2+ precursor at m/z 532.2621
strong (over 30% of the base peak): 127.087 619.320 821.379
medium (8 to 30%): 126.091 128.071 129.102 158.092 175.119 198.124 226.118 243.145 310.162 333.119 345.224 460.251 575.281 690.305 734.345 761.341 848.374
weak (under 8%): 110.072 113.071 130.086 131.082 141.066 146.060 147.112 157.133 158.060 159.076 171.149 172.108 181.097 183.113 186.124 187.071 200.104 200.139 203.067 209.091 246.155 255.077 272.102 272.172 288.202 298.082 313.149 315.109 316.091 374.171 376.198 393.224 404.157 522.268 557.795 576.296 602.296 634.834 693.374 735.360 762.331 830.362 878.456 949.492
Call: AK(+43.01)SDPEFAR - fairly high
Precursor mass error: +0.2 ppm
Protein match: Tryptophan synthase beta chain (trpB, O05625)
Residues: 47-55
Stretches of unproven order: A1-K2
Matched peaks:
158.092  y(1)-NH3
175.119  y(1)
226.118  b(2)-NH3
243.145  b(2)
246.155  y(2)
310.162  y(5)++
313.149  b(3)-NH3
374.171  internal-PEF
376.198  y(3)-NH3
393.224  y(3)
522.268  y(4)
602.296  y(5)-NH3
619.320  y(5)
734.345  y(6)
821.379  y(7)

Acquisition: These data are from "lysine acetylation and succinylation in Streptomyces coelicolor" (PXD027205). Organism of origin: Streptomyces coelicolor. The study maps lysine acetylation and succinylation in Streptomyces coelicolor and tests how deleting the sirtuin-type deacylases CobB1 and CobB2 changes them. Wild type was profiled for the acetylome, and wild type, ∆SccobB1 and ∆SccobB2 were quantified in three biological replicates after antibody enrichment of acetylated or succinylated peptides. Recorded for this sample: strain: M145; material: mycelium cells; medium: TSB with 50 mM glucose; time: log phase, 2 days. Proteolysis: trypsin. Note that the data were acquired on Q Exactive HF-X with HCD fragmentation.